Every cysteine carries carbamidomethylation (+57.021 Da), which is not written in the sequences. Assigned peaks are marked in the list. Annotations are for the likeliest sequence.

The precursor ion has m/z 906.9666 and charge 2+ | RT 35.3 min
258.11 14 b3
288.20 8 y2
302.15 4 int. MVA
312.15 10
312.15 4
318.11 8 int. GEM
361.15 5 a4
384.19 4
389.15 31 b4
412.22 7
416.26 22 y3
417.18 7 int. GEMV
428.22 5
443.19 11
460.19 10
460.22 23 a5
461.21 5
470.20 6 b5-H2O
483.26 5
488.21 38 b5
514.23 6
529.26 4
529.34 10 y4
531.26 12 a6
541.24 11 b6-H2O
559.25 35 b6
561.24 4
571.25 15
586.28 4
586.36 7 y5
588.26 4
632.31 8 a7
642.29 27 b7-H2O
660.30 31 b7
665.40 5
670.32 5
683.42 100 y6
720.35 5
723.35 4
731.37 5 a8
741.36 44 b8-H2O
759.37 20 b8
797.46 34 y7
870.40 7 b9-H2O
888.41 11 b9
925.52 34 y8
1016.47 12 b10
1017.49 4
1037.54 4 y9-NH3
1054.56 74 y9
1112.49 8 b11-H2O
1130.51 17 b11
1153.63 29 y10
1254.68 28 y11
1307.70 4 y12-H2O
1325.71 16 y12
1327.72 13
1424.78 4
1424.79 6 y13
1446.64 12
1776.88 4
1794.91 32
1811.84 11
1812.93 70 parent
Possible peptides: {"AGEMVATVEQNPGLQIR": "99%"}
Modifications: none; Chemical formula: C76H129N23O26S; Calculated monoisotopic mass: 1811.9200 Da; Share of listed intensity explained: 81%; Cleavages seen: 13 of 16; Protein's organism: Caulobacter vibrioides

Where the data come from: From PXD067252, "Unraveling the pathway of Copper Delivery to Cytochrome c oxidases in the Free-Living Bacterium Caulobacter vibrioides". organism=Caulobacter vibrioides NA1000. The sample: strain: NA1000; material: whole cells. For digestion, trypsin was used. The experiment used timsTOF Pro as its mass spectrometer.